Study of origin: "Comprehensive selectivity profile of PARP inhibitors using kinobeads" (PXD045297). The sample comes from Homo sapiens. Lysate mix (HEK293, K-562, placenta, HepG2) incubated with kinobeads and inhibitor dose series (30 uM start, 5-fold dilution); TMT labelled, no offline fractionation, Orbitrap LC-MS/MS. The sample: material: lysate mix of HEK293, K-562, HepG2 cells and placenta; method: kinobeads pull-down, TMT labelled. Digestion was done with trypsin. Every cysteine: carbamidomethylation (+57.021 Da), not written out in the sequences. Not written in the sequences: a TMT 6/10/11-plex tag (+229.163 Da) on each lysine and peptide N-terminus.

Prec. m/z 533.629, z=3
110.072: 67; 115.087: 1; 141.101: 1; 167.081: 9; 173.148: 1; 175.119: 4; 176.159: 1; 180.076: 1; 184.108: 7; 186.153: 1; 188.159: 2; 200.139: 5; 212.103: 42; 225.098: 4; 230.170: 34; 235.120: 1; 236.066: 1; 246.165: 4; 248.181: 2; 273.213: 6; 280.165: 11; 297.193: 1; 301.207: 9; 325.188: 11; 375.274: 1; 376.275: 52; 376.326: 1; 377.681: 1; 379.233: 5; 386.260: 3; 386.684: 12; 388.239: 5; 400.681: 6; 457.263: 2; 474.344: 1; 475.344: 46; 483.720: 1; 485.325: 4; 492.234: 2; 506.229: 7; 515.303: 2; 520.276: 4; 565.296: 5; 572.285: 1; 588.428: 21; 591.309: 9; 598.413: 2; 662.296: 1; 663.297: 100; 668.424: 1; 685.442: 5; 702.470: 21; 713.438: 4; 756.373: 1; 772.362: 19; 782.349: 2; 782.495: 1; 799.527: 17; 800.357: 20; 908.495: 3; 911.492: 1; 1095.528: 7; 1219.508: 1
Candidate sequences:
#1 ASCDHPNIVK	very high
Theoretical neutral mass: 1597.8652 Da; Bonds covered: 8 of 9; Measured neutral mass: 1597.865 Da; Stretches of unproven order: C3-D4
Fragment ions:
y1	376.275
y2	475.344
y3	588.428
y4	702.470
y5	799.527
b1	301.207
b2	388.239
b4	663.297
b5	800.357
b5^2+	400.681
b7^2+	506.229
y4-NH3	685.442
y5-NH3	782.495
b5-H2O	782.349
a1	273.213
a3	520.276
a5	772.362
int. PN-CO	184.108
int. PN	212.103
int. HP	235.120
int. PNI	325.188
Imm-H	110.072
cleaved tag	230.170